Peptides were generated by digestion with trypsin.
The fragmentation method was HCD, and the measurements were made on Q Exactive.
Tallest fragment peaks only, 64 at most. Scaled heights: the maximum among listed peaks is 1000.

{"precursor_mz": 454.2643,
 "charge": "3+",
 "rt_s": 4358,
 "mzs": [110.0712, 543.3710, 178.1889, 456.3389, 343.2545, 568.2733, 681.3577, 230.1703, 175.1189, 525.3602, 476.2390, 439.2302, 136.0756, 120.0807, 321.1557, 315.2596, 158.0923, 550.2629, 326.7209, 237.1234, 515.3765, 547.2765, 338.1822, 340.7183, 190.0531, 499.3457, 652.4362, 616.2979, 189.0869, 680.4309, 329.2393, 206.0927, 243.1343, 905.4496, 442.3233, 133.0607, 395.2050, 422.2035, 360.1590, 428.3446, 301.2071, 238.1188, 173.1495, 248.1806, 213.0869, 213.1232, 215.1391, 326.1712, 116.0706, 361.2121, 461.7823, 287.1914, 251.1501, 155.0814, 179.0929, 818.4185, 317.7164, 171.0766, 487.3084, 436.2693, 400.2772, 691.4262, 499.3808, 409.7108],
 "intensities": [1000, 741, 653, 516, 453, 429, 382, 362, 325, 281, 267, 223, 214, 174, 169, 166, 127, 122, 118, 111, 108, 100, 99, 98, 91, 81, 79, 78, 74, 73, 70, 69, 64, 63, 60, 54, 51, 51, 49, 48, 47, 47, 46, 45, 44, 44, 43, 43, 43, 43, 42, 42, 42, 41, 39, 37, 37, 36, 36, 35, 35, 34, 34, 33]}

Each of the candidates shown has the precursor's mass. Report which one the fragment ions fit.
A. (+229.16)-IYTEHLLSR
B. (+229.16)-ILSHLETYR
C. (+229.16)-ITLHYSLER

Final answer: B, (+229.16)-ILSHLETYR. b and y ions that find a matching peak: 2 for A, 14 for B and 2 for C.

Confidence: 99%
Labelled peaks:
- 110.0712: imm. H
- 136.0756: imm. Y
- 158.0923: y1-NH3+
- 175.1189: y1+
- 215.1391: internal LE-CO
- 230.1703: whole tag
- 243.1343: internal LE
- 251.1501: internal HL
- 315.2596: a1+
- 321.1557: y2-NH3+
- 338.1822: y2+
- 340.7183: b4++
- 343.2545: b1+
- 409.7108: y6++
- 422.2035: y3-NH3+
- 428.3446: a2+
- 439.2302: y3+
- 456.3389: b2+
- 461.7823: b6++
- 515.3765: a3+
- 525.3602: b3-H2O+
- 543.3710: b3+
- 550.2629: y4-H2O+
- 568.2733: y4+
- 652.4362: a4+
- 680.4309: b4+
- 681.3577: y5+
- 818.4185: y6+
- 905.4496: y7+